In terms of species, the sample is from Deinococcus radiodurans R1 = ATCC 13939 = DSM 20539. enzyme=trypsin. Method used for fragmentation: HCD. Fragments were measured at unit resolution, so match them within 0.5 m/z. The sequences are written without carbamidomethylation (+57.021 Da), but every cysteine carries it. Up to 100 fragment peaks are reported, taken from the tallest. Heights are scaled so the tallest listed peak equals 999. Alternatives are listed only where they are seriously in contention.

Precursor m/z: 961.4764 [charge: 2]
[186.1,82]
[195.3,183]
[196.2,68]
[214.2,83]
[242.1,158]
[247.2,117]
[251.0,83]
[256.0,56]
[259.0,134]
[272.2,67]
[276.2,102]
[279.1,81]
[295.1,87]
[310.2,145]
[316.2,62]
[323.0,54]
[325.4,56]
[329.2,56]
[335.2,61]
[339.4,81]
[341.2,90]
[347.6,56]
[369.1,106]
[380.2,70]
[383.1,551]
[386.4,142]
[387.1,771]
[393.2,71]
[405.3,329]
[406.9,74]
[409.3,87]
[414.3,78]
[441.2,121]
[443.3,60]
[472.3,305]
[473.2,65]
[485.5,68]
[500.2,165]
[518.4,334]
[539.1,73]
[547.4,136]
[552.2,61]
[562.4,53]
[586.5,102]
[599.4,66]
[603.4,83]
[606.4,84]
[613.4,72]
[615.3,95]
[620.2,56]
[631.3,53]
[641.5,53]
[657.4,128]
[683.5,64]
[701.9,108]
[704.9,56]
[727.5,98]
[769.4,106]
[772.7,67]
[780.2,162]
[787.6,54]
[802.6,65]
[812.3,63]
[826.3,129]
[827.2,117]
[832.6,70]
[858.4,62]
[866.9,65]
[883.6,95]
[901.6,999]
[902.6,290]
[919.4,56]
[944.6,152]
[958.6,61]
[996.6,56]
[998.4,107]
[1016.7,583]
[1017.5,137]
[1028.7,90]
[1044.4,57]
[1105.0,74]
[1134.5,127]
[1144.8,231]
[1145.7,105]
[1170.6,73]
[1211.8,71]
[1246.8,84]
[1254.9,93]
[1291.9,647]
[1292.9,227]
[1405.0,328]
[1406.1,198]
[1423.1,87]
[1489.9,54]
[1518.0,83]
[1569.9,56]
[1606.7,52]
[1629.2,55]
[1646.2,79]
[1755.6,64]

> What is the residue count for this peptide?
Residue count: 16.

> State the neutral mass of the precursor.
1920.938 Da, i.e. (m/z − 1.00728) × 2.

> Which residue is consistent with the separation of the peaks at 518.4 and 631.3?
The two peaks differ by 112.9; this matches leucine or isoleucine (L/I), residue mass 113.1.

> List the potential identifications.
  EM(+15.99)QIIFQDPFASLNPR [0.99]

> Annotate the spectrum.
y2 272.2, y3 386.4, b3-H2O 387.1, b3 405.3, b4-H2O or y9-H2O²⁺ 500.2, b4 518.4, y5 586.5, a5 603.4, b5-H2O 613.4, b5 631.3, y6 657.4, y7-NH3 787.6, y8-H2O 883.6, y8 901.6, y8+i 902.6, y9 1016.7, y9+i 1017.5, y10 1144.8, y10+i 1145.7, y11 1291.9, y11+i 1292.9, y12 1405.0, y12+i 1406.1, y13 1518.0, y14 1646.2

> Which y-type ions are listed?
y2, y3, y5, y6, y8, y9, y10, y11, y12, y13 and y14.

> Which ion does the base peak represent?
The annotation at m/z 901.6 is y8, which stands for the last 8 residues (PFASLNPR), charge 1+.